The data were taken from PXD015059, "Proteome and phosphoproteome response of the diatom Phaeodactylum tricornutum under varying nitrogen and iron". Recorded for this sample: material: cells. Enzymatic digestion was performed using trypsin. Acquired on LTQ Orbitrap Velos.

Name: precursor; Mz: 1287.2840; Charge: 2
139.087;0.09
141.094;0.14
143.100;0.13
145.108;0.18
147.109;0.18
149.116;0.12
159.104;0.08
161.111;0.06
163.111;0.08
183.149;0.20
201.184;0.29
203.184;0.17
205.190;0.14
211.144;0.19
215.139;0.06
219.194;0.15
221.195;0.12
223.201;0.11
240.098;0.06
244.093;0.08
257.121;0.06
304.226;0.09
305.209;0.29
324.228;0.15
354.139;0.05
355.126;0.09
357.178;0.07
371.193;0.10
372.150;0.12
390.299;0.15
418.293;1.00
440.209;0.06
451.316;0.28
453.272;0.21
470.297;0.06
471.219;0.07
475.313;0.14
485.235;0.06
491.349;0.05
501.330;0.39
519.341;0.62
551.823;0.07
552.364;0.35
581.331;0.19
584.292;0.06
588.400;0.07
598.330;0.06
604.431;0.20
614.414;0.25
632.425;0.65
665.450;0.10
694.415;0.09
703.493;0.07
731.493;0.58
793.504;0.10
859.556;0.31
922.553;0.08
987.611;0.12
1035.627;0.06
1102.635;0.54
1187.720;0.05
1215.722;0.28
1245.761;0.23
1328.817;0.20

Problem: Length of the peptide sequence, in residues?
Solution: Residues: 17.

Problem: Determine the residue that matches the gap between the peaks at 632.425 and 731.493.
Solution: Taking the difference yields 99.068, in agreement with valine (V), residue mass 99.068.

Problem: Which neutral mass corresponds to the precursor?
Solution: 2572.553 Da [(m/z − 1.00728) × 2].

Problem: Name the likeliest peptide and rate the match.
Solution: [+304.2054]-ITLVQQDLLPILEQITK[+304.2054]
Confidence: 99%

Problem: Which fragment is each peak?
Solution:
  418.293 b1
  632.425 b3
  519.341 b2
  731.493 b4
  1102.635 b7
  501.330 b2-18
  552.364 y2
  859.556 b5
  305.209 whole tag
  1215.722 b8
  451.316 y1
  614.414 b3-18
  1245.761 y8
  453.272 int. PILE
  183.149 int. LP-28
  604.431 a3
  1328.817 b9
  211.144 int. LP
  324.228 int. LLP
  390.299 a1
  372.150 int. QQD
  987.611 b6
  665.450 y3
  793.504 y4
  371.193 int. LEQ
  694.415 int. PILEQI
  244.093 int. QD
  922.553 y5
  471.219 int. VQQD
  357.178 int. QDL
  215.139 int. TL
  485.235 int. QQDL
  257.121 int. QQ
  1035.627 y6
  1187.720 a8
  491.349 a2

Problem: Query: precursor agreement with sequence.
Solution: A theoretical m/z of 1287.2905 puts the error at -5.1 ppm.